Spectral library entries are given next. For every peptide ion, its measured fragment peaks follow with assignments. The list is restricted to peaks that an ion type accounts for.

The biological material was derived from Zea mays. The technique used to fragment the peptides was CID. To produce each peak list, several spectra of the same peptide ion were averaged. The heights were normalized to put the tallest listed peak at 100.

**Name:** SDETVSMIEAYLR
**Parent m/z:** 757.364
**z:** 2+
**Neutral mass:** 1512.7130
Peak m/z	rel_int	assignment
203.062	4	b2
288.197	3	y2
328.107	4	int. DET-H2O
332.103	15	b3
346.118	3	int. DET
405.155	4	a4
415.139	36	b4-H2O
433.149	29	b4
451.259	8	y3
514.206	29	b5-H2O
522.294	14	y4
601.238	9	b6-H2O
619.247	10	b6
651.336	35	y5
732.276	7	b7-H2O
748.349	7	parent-H2O^2
750.286	5	b7
764.419	43	y6
845.359	3	b8-H2O
863.369	4	b8
895.458	31	y7
964.479	4	y8-H2O
982.489	100	y8
1081.556	24	y9
1182.604	11	y10
//
Assignment confidence: very strong, 99%

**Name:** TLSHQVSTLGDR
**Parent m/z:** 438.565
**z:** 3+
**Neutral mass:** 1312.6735
Peak m/z	rel_int	assignment
215.131	7	int. TL
225.096	14	int. SH
330.137	11	y3-NH3
347.161	58	y3
353.148	36	int. SHQ
377.195	6	b7^2
421.211	8	b4-H2O
429.218	6	y8-H2O^2
443.216	9	y4-NH3
460.242	60	y4
466.231	14	int. LSHQ
506.755	23	y9^2
541.762	9	y10-NH3^2
544.266	12	y5-NH3
549.265	11	b5-H2O
550.269	32	y10^2
561.289	80	y5
567.280	38	b5
606.809	17	y11^2
630.311	12	y6-H2O
631.304	6	y6-H2O M+1
648.321	100	y6
666.343	20	b6
729.372	5	y7-H2O
735.366	14	b7-H2O
747.387	73	y7
836.407	16	b8-H2O
854.424	9	b8
857.436	10	y8-H2O
858.422	7	y8-NH3
859.421	7	y8-NH3 M+1
875.442	73	y8
//
Assignment confidence: very strong, 99%

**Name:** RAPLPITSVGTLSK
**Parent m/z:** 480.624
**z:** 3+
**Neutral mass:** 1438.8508
Peak m/z	rel_int	assignment
234.138	5	y2
347.222	3	y3
409.738	3	b8-H2O^2
410.279	22	a4
438.275	100	b4
448.271	9	y4
501.787	4	y10^2
505.290	31	y5
604.357	14	y6
605.368	6	y6 M+1
620.413	27	a6
648.408	20	b6
691.387	32	y7
774.420	8	y8-H2O
792.433	43	y8
818.474	8	b8-H2O
836.479	6	b8
837.494	5	b8 M+1
905.509	4	y9
//
Assignment confidence: very strong, 99%

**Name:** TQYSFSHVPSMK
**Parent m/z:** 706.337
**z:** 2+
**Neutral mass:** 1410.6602
Peak m/z	rel_int	assignment
230.109	23	b2
365.179	11	y3
393.170	17	b3
444.221	7	y4-H2O
459.189	8	int. SFSH
462.192	8	b4-H2O
462.230	100	y4
561.297	24	y5
591.775	31	y10^2
646.800	12	y11-H2O^2
647.292	19	y11-NH3^2
655.804	10	y11^2
656.304	10	y11^2 M+1
697.320	22	parent-H2O^2
698.349	25	y6
714.300	8	b6
785.386	35	y7
823.360	12	a7
833.346	15	b7-H2O
851.355	26	b7
922.428	9	a8
932.453	29	y8
950.423	44	b8
1019.484	55	y9
1182.545	60	y10
//
Assignment confidence: very strong, 99%

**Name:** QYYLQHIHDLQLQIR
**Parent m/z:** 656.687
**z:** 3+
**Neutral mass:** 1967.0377
Peak m/z	rel_int	assignment
416.255	4	y3
438.159	8	b3-NH3
505.284	3	y12^3
511.783	8	y8^2
529.338	11	y4
533.751	4	b8-NH3^2
551.243	5	b4-NH3
559.638	6	y13^3
568.324	5	y9^2
591.264	11	b9-NH3^2
636.853	18	y10^2
647.807	5	b10-NH3^2
651.003	100	parent-NH3^3
691.876	6	y11-H2O^2
692.371	13	y11-NH3^2
700.882	15	y11^2
711.834	5	b11-NH3^2
757.422	18	y12^2
770.477	11	y6
816.360	5	b6-NH3
838.954	19	y13^2
885.503	13	y7
929.443	4	b7-NH3
1022.561	11	y8
1135.644	3	y9
//
Assignment confidence: very strong, 99%